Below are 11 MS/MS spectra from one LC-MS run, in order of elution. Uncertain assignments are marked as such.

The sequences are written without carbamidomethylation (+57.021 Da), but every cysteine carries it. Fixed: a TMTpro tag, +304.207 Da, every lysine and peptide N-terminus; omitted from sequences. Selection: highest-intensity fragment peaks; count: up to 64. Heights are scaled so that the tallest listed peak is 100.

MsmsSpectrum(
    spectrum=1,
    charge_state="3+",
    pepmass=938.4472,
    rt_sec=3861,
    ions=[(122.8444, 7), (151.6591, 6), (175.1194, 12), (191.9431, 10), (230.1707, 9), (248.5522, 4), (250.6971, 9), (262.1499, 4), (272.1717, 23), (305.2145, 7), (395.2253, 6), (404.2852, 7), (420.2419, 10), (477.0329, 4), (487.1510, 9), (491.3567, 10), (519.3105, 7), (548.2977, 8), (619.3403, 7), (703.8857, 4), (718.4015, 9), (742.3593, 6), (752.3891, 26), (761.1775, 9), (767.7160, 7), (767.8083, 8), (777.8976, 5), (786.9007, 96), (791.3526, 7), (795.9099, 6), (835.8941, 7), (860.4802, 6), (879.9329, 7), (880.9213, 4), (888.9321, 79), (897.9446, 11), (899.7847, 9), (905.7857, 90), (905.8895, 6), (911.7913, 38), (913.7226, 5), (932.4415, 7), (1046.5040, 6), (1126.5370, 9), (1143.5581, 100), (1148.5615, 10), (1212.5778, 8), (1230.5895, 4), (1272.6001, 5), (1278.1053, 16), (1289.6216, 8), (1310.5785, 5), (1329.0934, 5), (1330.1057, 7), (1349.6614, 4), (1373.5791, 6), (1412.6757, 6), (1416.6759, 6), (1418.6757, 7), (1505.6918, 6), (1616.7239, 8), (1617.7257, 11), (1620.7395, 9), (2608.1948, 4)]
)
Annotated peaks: 175.1194 = y1, 262.1499 = y2, 305.2145 = cleaved tag, 420.2419 = b1, 548.2977 = b3, 619.3403 = b4, 718.4015 = b5, 742.3593 = y14-H3PO4++, 752.3891 = b13++, 786.9007 = b14-H3PO4++, 791.3526 = y14++, 835.8941 = b14++, 860.4802 = b7, 905.7857 = precursor-H3PO4+++, 932.4415 = precursor-H2O+++, 1046.5040 = y10, 1126.5370 = y11-NH3, 1143.5581 = y11, 1148.5615 = y24-H3PO4++, 1212.5778 = y12-H3PO4, 1310.5785 = y12
Rank 1: DGAAVAAVSADRDS(ph)PPCAGLNATSR
Certainty: high
Modified residues: phosphorylation on S14; Calculated mass: 2812.3136 Da; Matched intensity: 51%; Bond coverage: 11 of 24

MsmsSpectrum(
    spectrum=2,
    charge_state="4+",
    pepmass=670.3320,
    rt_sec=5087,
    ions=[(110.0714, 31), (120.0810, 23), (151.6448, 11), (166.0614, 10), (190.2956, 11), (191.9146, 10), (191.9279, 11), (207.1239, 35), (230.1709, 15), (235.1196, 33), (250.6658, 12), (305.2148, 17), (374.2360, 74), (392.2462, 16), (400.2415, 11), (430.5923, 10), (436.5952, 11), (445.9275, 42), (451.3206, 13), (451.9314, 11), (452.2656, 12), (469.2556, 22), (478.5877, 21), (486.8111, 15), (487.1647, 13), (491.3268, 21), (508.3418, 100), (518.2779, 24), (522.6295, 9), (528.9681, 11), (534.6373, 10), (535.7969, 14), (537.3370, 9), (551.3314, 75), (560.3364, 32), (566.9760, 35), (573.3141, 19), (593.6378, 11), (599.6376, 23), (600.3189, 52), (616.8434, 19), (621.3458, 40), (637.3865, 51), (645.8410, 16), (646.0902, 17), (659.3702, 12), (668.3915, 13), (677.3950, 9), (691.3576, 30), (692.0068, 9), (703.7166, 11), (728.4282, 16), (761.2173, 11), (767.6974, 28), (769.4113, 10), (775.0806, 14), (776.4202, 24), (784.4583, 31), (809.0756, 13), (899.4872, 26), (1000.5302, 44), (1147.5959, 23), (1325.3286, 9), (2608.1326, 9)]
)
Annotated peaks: 110.0714 = Imm-H, 120.0810 = Imm-F, 305.2148 = cleaved tag, 451.3206 = y1, 508.3418 = y2, 535.7969 = b4-H3PO4++, 600.3189 = b5-H3PO4++, 637.3865 = y3, 645.8410 = precursor-H3PO4++++, 646.0902 = precursor-H3PO4++++ isotope, 691.3576 = y9++, 784.4583 = y4, 899.4872 = y5, 1000.5302 = y6, 1147.5959 = y7
Rank 1: S(ph)PS(ph)KEPHFTDFEGK
Certainty: very high
Modified residues: phosphorylation on S1 and phosphorylation on S3; Calculated mass: 2677.3012 Da; Matched intensity: 34%; Bond coverage: 8 of 13; Organism: Mus musculus

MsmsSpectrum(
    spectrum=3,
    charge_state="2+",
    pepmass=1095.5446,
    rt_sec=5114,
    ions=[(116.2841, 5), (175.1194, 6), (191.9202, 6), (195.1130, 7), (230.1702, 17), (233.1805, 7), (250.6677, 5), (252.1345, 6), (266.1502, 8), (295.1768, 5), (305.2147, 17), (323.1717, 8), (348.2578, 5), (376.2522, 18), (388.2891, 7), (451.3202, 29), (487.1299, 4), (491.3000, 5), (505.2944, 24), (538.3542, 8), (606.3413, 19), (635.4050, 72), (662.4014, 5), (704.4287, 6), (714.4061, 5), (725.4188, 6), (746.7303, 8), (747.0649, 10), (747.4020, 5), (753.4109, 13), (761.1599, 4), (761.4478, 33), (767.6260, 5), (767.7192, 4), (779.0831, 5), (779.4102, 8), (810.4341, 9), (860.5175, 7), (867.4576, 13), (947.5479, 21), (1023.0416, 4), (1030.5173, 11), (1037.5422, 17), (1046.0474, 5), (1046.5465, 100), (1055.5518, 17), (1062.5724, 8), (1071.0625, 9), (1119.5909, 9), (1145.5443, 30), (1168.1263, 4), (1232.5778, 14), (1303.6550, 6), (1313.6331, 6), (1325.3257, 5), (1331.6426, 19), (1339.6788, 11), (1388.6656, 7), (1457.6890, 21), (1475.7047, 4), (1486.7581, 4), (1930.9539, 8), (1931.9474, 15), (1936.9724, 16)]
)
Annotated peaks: 305.2147 = cleaved tag, 348.2578 = a1, 376.2522 = b1, 451.3202 = y1, 505.2944 = b2, 538.3542 = y2, 606.3413 = b3, 635.4050 = y3, 704.4287 = y4-H3PO4, 725.4188 = a4, 753.4109 = b4, 761.4478 = y5-H3PO4, 810.4341 = b5, 860.5175 = y6-H3PO4, 867.4576 = b6, 947.5479 = y7-H3PO4, 1030.5173 = b7, 1046.5465 = precursor-H3PO4++, 1062.5724 = y8-H3PO4, 1145.5443 = b8, 1232.5778 = b9, 1303.6550 = a10, 1313.6331 = b10-H2O, 1331.6426 = b10, 1339.6788 = y11-H3PO4, 1388.6656 = b11, 1457.6890 = b12-H3PO4, 1486.7581 = y12-H3PO4
Rank 1: AETFGGYDSVGS(ph)PSK
Certainty: high
Modified residues: phosphorylation on S12; Calculated mass: 2189.0539 Da; Matched intensity: 66%; Bond coverage: 14 of 14; Organism: Mus musculus

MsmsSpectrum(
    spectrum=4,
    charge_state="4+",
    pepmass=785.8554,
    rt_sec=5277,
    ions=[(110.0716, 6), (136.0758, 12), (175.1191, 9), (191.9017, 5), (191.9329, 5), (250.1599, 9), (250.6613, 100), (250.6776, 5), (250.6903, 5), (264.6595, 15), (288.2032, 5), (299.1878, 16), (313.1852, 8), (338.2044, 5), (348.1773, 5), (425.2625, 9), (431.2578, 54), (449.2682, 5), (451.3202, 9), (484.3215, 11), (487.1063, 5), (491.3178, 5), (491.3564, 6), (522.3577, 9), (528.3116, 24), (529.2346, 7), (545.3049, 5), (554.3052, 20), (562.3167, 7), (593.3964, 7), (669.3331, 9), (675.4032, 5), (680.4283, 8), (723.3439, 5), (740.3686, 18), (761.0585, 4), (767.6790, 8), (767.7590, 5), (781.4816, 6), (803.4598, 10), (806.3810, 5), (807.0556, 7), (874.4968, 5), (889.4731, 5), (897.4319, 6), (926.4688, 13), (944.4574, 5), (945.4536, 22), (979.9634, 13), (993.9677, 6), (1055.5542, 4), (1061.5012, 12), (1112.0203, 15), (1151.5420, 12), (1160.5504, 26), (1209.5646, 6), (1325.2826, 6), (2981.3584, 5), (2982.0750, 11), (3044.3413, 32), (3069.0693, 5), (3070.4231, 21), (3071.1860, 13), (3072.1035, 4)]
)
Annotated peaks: 110.0716 = Imm-H, 136.0758 = Imm-Y, 175.1191 = y1, 288.2032 = y2, 425.2625 = y3, 431.2578 = b2-H3PO4, 528.3116 = b3-H3PO4, 529.2346 = b2, 554.3052 = y4, 669.3331 = y5, 723.3439 = b4, 740.3686 = y6, 926.4688 = y8, 945.4536 = y16++, 979.9634 = y17-H3PO4++, 1061.5012 = y18-H3PO4++, 1112.0203 = y19-H3PO4++, 1160.5504 = y20-H3PO4++
Rank 1: GS(ph)PPPTYS(ph)PSMRPTYMSVADEHLR
Certainty: very high
Modified residues: phosphorylation on S2 and phosphorylation on S8; Calculated mass: 3139.3870 Da; Matched intensity: 38%; Bond coverage: 10 of 23; Organism: Mus musculus

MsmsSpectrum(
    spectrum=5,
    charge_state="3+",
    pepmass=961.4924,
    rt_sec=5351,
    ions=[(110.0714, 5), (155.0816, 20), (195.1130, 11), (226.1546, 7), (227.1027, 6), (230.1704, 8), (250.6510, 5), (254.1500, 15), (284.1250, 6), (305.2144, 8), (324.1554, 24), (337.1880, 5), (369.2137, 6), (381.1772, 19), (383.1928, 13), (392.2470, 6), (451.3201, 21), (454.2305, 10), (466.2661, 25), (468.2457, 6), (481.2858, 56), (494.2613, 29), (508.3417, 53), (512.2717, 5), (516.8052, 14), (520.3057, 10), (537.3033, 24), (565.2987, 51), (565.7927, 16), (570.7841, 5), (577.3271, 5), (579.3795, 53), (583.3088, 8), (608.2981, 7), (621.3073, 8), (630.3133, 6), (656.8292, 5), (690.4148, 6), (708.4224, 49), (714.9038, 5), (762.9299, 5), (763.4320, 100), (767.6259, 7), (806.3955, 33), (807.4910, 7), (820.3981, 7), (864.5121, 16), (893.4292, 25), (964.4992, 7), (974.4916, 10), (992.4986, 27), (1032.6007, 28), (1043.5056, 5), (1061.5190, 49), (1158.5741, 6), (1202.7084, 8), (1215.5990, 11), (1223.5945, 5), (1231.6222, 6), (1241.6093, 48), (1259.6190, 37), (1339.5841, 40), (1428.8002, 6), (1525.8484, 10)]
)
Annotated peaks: 155.0816 = internal PG, 195.1130 = internal PP, 227.1027 = internal PE, 254.1500 = internal PGV, 284.1250 = internal PEG, 305.2144 = cleaved tag, 324.1554 = internal PPE, 381.1772 = internal PPEG, 383.1928 = internal PGVE, 392.2470 = b1, 451.3201 = y1, 454.2305 = internal PGVEA, 468.2457 = internal PEGLA, 481.2858 = y7++, 494.2613 = internal PPEGL, 508.3417 = y2, 516.8052 = y8++, 520.3057 = b2, 565.2987 = internal PPEGLA, 577.3271 = b3, 579.3795 = y3, 690.4148 = y4-H2O, 708.4224 = y4, 714.9038 = y12++, 763.4320 = y13++, 806.3955 = b6, 807.4910 = y5, 864.5121 = y6, 893.4292 = b7, 964.4992 = a8, 974.4916 = b8-H2O, 992.4986 = b8, 1032.6007 = y8, 1061.5190 = b9-H3PO4, 1158.5741 = b10-H3PO4, 1202.7084 = y10, 1259.6190 = b11-H3PO4, 1339.5841 = b11-H2O, 1428.8002 = y12, 1525.8484 = y13
Rank 1: SQGGGDSVS(ph)PTPPEGLAPGVEAGK
Certainty: very high
Modified residues: phosphorylation on S9; Calculated mass: 2881.4356 Da; Matched intensity: 79%; Bond coverage: 17 of 23; Organism: Mus musculus

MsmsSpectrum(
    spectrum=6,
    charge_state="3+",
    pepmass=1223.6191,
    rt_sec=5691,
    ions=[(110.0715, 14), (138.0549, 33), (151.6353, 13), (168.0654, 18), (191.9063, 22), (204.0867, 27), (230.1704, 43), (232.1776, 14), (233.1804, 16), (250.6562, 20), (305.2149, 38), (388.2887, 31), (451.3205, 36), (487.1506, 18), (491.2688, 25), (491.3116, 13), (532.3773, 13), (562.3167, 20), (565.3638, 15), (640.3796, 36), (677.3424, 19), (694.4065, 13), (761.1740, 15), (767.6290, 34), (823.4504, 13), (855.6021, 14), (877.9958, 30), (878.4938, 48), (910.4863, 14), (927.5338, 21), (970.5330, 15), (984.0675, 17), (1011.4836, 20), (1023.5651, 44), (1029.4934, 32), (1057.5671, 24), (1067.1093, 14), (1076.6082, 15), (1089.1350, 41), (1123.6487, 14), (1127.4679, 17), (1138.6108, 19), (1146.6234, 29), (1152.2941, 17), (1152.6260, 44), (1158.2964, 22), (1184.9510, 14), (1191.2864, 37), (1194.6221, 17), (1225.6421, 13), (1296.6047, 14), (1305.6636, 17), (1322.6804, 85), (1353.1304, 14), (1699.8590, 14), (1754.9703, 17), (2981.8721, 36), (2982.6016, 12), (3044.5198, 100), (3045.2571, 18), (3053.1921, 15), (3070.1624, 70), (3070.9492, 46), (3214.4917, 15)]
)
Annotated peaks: 110.0715 = Imm-H, 305.2149 = cleaved tag, 451.3205 = y1, 562.3167 = b3-H3PO4, 565.3638 = y2, 677.3424 = b4-H3PO4, 694.4065 = y3, 823.4504 = y4, 855.6021 = internal PLLVK, 877.9958 = y10++, 878.4938 = y10++ isotope, 910.4863 = y5, 927.5338 = y11++, 984.0675 = y12++, 1023.5651 = y6, 1029.4934 = b7-H3PO4, 1089.1350 = y14++, 1123.6487 = y15-H3PO4++, 1127.4679 = b7, 1138.6108 = y7, 1225.6421 = y8, 1305.6636 = y9-NH3, 1322.6804 = y9, 1754.9703 = y10
Rank 1: TSS(ph)DHTNPTS(ph)PLLVKPSDLSEENK
Certainty: low
Other candidates: T(ph)SSDHTNPTS(ph)PLLVKPSDLSEENK (very low); TS(ph)SDHTNPTS(ph)PLLVKPSDLSEENK (very low)
The doubt is over which residue is modified.
Organism: Mus musculus

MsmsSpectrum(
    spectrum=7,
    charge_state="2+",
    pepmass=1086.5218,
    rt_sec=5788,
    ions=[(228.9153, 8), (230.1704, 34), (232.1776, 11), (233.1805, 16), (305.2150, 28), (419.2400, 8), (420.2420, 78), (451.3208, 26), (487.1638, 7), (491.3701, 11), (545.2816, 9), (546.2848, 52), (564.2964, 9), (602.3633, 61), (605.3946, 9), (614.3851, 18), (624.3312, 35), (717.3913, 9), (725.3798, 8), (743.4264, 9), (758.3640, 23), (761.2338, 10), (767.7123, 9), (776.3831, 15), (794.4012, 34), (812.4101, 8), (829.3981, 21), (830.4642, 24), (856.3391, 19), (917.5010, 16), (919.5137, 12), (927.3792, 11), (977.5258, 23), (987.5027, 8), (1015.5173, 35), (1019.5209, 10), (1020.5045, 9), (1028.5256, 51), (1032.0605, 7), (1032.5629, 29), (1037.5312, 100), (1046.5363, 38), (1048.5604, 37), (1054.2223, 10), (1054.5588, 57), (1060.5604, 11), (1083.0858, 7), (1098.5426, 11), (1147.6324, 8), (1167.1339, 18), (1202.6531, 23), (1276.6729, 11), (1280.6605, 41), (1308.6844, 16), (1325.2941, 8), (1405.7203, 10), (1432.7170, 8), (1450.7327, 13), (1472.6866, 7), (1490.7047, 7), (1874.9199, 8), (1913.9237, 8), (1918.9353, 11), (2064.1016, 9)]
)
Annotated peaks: 305.2150 = cleaved tag, 602.3633 = y6, 624.3312 = b3, 717.3913 = y7, 725.3798 = b4, 794.4012 = b5-H3PO4, 830.4642 = y8, 917.5010 = y9, 1020.5045 = b7-H3PO4, 1037.5312 = precursor-H3PO4++, 1054.5588 = y10, 1280.6605 = y12, 1450.7327 = y14-H3PO4, 1472.6866 = b11-H3PO4
Rank 1: GFDTS(ph)PEHSLDLGISGR
Certainty: very high
Modified residues: phosphorylation on S5; Calculated mass: 2171.0221 Da; Matched intensity: 34%; Bond coverage: 8 of 16; Organism: Mus musculus

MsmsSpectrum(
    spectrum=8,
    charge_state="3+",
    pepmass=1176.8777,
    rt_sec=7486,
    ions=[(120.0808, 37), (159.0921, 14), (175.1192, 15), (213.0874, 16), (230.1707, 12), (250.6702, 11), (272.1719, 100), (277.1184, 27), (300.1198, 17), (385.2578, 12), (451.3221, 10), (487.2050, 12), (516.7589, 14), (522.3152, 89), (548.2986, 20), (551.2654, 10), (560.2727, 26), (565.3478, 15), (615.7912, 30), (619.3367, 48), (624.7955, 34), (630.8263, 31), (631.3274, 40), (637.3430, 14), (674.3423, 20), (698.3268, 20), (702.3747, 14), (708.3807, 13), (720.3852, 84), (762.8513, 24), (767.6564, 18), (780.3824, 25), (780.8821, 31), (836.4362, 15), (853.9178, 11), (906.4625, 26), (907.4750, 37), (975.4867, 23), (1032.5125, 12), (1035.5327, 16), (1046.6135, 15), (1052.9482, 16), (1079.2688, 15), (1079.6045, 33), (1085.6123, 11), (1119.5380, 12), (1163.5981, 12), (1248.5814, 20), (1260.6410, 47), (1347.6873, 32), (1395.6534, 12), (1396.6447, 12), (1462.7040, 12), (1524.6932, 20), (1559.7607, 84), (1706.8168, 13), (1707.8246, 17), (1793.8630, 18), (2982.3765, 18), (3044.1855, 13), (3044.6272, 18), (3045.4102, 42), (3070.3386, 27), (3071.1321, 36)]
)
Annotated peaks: 120.0808 = Imm-F, 159.0921 = Imm-W, 175.1192 = y1, 213.0874 = internal PD, 272.1719 = y2, 277.1184 = internal EF, 300.1198 = internal PDS, 385.2578 = y3, 522.3152 = y4, 548.2986 = b3, 619.3367 = b4, 630.8263 = y12++, 631.3274 = y12++ isotope, 637.3430 = y5, 674.3423 = y13++, 702.3747 = b5-H2O, 708.3807 = y6, 720.3852 = b5, 780.3824 = y15++, 780.8821 = y15++ isotope, 836.4362 = y7, 853.9178 = y16++, 906.4625 = b6, 907.4750 = y8, 975.4867 = b7-H3PO4, 1032.5125 = b8-H3PO4, 1035.5327 = y9, 1119.5380 = b9-H3PO4, 1163.5981 = y11, 1248.5814 = b10-H3PO4, 1260.6410 = y12, 1347.6873 = y13, 1395.6534 = b11-H3PO4, 1396.6447 = b11-H3PO4 isotope, 1462.7040 = y14, 1524.6932 = b12-H3PO4, 1559.7607 = y15, 1706.8168 = y16, 1707.8246 = y16 isotope, 1793.8630 = y17
Rank 1: GGEATWS(ph)GSEFEISFPDSPGAQAQADHLPR
Certainty: moderate
Other candidates: GGEATWSGS(ph)EFEISFPDSPGAQAQADHLPR (very low)
The doubt is over which residue is modified.
Organism: Mus musculus

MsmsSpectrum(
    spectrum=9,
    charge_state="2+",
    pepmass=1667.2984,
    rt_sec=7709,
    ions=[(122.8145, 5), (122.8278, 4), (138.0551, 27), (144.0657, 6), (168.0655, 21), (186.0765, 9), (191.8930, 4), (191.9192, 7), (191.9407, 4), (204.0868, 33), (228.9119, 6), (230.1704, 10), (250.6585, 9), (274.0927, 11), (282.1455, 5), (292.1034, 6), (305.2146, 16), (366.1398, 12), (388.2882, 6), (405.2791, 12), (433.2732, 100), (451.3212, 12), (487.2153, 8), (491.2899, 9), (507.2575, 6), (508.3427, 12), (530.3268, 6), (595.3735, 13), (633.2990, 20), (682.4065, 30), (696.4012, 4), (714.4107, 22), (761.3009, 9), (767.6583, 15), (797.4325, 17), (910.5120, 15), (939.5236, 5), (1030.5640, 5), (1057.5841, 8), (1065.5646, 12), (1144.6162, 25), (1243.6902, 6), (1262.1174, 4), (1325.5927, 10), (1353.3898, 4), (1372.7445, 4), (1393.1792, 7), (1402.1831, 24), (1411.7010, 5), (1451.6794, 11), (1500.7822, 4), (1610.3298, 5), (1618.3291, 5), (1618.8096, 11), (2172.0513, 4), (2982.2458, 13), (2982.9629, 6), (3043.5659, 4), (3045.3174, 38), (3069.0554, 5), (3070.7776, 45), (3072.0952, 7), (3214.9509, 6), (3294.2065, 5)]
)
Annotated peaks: 282.1455 = internal PPS, 305.2146 = cleaved tag, 405.2791 = a1, 433.2732 = b1, 451.3212 = y1, 507.2575 = internal PPSPQ, 508.3427 = y2, 530.3268 = b2, 595.3735 = y3, 682.4065 = y4, 696.4012 = b4-H2O, 714.4107 = b4, 797.4325 = y5, 910.5120 = y6, 939.5236 = b6, 1057.5841 = y7, 1065.5646 = b8-H3PO4, 1144.6162 = y8, 1243.6902 = y9, 1402.1831 = y24-H3PO4++, 1500.7822 = y11, 1618.3291 = precursor-H3PO4++
Rank 1: QPPSPQGS(ph)PEDDTLEQVSFLDSSGK
Certainty: high
Modified residues: phosphorylation on S8; Calculated mass: 3332.5947 Da; Matched intensity: 45%; Bond coverage: 14 of 24; Organism: Mus musculus

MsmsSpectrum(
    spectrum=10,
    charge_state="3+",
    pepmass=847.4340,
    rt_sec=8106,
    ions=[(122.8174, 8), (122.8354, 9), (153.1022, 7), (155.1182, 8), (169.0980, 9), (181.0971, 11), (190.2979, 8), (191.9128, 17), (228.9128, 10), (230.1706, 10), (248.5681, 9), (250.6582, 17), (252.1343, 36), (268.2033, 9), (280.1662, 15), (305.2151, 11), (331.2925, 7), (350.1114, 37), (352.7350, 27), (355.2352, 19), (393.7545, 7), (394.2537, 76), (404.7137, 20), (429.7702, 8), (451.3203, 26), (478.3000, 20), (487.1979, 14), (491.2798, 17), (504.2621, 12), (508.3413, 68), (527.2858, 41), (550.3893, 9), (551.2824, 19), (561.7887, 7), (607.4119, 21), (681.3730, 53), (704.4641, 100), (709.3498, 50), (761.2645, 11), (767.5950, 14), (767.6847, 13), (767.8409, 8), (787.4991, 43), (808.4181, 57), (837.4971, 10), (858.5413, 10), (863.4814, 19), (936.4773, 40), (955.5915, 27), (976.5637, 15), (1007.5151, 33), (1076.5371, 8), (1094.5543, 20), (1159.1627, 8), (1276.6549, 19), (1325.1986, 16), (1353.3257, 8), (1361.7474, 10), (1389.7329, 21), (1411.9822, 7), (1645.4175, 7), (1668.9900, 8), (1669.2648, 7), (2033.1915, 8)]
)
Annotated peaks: 169.0980 = internal PA, 305.2151 = cleaved tag, 350.1114 = internal PAT(ph), 352.7350 = y4++, 394.2537 = y5-H3PO4++, 429.7702 = y6-H3PO4++, 451.3203 = y1, 478.3000 = y7-H3PO4++, 508.3413 = y2, 527.2858 = y7++, 551.2824 = b2, 607.4119 = y3, 704.4641 = y4, 709.3498 = b4, 787.4991 = y5-H3PO4, 808.4181 = b5, 858.5413 = y6-H3PO4, 936.4773 = b6, 955.5915 = y7-H3PO4, 1007.5151 = b7, 1076.5371 = b8-H2O, 1094.5543 = b8, 1276.6549 = b10-H3PO4, 1389.7329 = b11-H3PO4
Rank 1: MDSAVQASLS(ph)LPAT(ph)PVGK
Certainty: high
Modified residues: phosphorylation on S10 and phosphorylation on T14; Calculated mass: 2539.2655 Da; Matched intensity: 61%; Bond coverage: 11 of 17; Organism: Mus musculus

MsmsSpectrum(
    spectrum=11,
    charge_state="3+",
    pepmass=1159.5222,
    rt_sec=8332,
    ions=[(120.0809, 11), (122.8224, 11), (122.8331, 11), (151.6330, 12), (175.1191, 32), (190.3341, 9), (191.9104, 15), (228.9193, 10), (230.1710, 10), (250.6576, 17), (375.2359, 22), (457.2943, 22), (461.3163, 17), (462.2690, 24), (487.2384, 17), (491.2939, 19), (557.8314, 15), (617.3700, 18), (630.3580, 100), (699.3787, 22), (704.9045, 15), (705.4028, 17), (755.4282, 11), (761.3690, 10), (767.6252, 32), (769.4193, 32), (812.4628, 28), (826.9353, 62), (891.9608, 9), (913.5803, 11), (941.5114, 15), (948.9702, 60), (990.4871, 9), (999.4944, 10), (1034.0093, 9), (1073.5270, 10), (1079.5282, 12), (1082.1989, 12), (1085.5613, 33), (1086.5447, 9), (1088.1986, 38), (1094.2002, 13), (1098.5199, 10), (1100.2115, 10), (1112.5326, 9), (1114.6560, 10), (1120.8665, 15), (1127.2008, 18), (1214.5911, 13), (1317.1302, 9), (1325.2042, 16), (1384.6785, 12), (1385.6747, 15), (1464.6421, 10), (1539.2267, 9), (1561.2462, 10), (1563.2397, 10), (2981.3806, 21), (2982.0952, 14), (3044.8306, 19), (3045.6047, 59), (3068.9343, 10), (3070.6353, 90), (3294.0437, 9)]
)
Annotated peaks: 120.0809 = Imm-F, 175.1191 = y1, 375.2359 = y3, 457.2943 = b5++, 461.3163 = b1, 462.2690 = y4, 557.8314 = b8++, 630.3580 = y6, 699.3787 = y7-H3PO4, 704.9045 = b10++, 705.4028 = b10++ isotope, 769.4193 = b11++, 812.4628 = y8-H3PO4, 826.9353 = b12++, 913.5803 = b5, 941.5114 = y9-H3PO4, 948.9702 = b14++, 990.4871 = b15-H2O++, 999.4944 = b15++, 1034.0093 = b16-H3PO4++, 1085.5613 = y11-H3PO4, 1098.5199 = b17-H3PO4++, 1114.6560 = b8
Rank 1: RPLLEGSGFFEDEDTS(ph)EGSELS(ph)PASSLR
Certainty: moderate
Other candidates: RPLLEGSGFFEDEDT(ph)SEGSELS(ph)PASSLR (very low)
The doubt is over which residue is modified.
Organism: Mus musculus

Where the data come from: This sample is of Mus musculus origin. The study characterises knock-in mice carrying a human autism-linked Dyrk1a frameshift mutation (I48K) and tests whether early chronic lithium treatment rescues their phenotypes. Whole-brain phospho-proteomes were compared between wild-type and mutant mice, vehicle- or lithium-treated, at postnatal day 21. Only two fraction runs are deposited, so each run likely holds several conditions. Sample conditions: material: whole brain; time: postnatal day 21; extract: phosphopeptide immunoaffinity enrichment. The proteins were cleaved with trypsin. Fragment spectra were generated by HCD and measured on Orbitrap Fusion.